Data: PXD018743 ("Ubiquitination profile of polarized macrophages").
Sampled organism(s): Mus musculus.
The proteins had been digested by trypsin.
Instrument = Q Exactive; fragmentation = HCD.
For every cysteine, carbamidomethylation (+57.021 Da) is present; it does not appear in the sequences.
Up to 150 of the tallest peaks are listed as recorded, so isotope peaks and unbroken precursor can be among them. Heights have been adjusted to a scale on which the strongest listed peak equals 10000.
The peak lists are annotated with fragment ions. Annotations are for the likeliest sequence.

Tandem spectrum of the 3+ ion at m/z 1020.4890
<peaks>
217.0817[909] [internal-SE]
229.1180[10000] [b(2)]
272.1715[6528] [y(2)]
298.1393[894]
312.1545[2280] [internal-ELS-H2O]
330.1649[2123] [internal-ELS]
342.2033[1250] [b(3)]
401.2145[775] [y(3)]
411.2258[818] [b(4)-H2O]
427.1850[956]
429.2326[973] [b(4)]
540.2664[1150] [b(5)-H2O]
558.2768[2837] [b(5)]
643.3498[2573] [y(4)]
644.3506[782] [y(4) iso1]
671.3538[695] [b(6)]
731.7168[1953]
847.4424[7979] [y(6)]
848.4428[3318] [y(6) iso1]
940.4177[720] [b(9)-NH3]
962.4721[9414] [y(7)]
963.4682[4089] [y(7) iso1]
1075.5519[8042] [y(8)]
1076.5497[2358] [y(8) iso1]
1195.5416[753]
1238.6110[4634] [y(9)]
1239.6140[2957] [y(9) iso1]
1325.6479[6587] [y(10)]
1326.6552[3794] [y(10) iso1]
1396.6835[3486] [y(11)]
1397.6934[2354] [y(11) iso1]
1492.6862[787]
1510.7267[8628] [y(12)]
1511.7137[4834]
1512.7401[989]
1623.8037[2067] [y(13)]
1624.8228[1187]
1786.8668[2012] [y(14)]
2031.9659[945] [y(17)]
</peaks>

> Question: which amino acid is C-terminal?
Arginine, written R.

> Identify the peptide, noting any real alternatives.
VELSEINGDAGSTYINASYIDGFK[GG]EPR
Reliability: 99%
Alternative assignments: none close